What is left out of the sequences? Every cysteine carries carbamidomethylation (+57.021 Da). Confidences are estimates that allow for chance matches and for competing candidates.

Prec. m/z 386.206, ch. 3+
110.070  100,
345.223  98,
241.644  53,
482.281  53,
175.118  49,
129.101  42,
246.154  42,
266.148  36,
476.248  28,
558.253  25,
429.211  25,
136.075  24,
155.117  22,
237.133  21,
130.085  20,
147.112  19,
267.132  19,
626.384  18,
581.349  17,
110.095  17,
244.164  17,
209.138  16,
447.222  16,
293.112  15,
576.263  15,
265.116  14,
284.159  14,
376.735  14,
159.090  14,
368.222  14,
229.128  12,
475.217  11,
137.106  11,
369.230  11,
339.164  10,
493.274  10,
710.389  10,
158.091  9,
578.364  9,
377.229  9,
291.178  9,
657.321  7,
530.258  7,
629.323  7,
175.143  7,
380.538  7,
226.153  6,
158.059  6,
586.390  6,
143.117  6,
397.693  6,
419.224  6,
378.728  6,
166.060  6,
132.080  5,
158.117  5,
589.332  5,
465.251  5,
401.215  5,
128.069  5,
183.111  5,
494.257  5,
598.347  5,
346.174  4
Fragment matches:
y1: 175.12
y2: 246.15
y3: 345.22
y4: 482.28
y4++: 241.64
y5: 581.35
y5++: 291.18
y6: 710.39
b2: 284.16
b3: 447.22
b4: 576.26
y1-NH3: 158.09
y2-NH3: 229.13
y4-NH3: 465.25
b2-H2O: 266.15
b2-NH3: 267.13
b3-H2O: 429.21
b4-H2O: 558.25
b5-H2O: 657.32
b6-H2O++: 397.69
a1: 128.07
a3: 419.22
int. VH-CO: 209.14
int. VH: 237.13
int. YE-CO: 265.12
int. YE: 293.11
immonium H: 110.07
immonium Y: 136.08
Shortlist:
* (+26)-EKYEVHVAR (prob. 85%)
PTMs: an acetaldehyde adduct on the N-terminus; Share of listed intensity explained: 65%; Bonds covered: 7 of 8; Source protein: PgPepO oligopeptidase peptidase family M13 (Fjoh_0959, A5FLC8); Position in protein: 214-222; Precursor neutral mass: 1155.596 Da; Stretches of unproven order: E1-K2

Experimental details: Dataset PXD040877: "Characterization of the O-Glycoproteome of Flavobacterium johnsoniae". The sample was obtained from Flavobacterium johnsoniae UW101. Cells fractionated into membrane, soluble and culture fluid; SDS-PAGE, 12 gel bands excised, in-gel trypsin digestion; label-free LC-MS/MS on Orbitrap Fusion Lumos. Protein digestion was performed with trypsin. Mass spectrometer used: Orbitrap Fusion Lumos.